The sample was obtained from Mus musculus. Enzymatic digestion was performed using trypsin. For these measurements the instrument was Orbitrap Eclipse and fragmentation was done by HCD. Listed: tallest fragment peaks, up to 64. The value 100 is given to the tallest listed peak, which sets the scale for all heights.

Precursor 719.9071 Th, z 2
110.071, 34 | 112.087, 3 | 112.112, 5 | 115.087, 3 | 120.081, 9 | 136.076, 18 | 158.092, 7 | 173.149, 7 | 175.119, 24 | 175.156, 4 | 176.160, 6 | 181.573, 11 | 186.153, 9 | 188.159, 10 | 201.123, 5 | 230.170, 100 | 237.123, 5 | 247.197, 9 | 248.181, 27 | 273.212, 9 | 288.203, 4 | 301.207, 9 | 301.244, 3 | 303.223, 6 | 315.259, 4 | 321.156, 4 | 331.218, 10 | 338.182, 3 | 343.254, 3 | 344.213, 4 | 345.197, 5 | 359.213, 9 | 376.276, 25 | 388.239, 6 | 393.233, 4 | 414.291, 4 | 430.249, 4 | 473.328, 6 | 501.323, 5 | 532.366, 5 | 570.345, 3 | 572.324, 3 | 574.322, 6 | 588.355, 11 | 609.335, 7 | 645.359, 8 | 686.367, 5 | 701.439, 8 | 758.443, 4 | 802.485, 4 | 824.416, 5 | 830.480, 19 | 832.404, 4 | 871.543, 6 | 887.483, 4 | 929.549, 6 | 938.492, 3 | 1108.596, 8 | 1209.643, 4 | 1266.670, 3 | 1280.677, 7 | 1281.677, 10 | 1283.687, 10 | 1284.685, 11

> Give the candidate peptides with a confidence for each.
- [TMT6plex]-TGLSLEVATYR: confident, 99%

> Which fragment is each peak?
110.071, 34 [?] | 112.087, 3 [imm(R-NH3)] | 112.112, 5 [?] | 115.087, 3 [?] | 120.081, 9 [?] | 136.076, 18 [imm(Y)] | 158.092, 7 [y1-NH3] | 173.149, 7 [?] | 175.119, 24 [y1] | 175.156, 4 [?] | 176.160, 6 [?] | 181.573, 11 [?] | 186.153, 9 [?] | 188.159, 10 [?] | 201.123, 5 [?] | 230.170, 100 [whole tag] | 237.123, 5 [?] | 247.197, 9 [?] | 248.181, 27 [?] | 273.212, 9 [?] | 288.203, 4 [?] | 301.207, 9 [?] | 301.244, 3 [?] | 303.223, 6 [a1] | 315.259, 4 [?] | 321.156, 4 [y2-NH3] | 331.218, 10 [b1] | 338.182, 3 [y2] | 343.254, 3 [?] | 344.213, 4 [?] | 345.197, 5 [?] | 359.213, 9 [?] | 376.276, 25 [?] | 388.239, 6 [b2] | 393.233, 4 [?] | 414.291, 4 [?] | 430.249, 4 [?] | 473.328, 6 [a3] | 501.323, 5 [b3] | 532.366, 5 [?] | 570.345, 3 [b4-H2O] | 572.324, 3 [?] | 574.322, 6 [?] | 588.355, 11 [b4] | 609.335, 7 [y5] | 645.359, 8 [?] | 686.367, 5 [?] | 701.439, 8 [b5] | 758.443, 4 [?] | 802.485, 4 [a6] | 824.416, 5 [?] | 830.480, 19 [b6] | 832.404, 4 [?] | 871.543, 6 [?] | 887.483, 4 [?] | 929.549, 6 [b7] | 938.492, 3 [y8] | 1108.596, 8 [y10] | 1209.643, 4 [?] | 1266.670, 3 [?] | 1280.677, 7 [?] | 1281.677, 10 [?] | 1283.687, 10 [?] | 1284.685, 11 [?]

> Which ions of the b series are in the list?
b1, b2, b3, b4, b5, b6 and b7.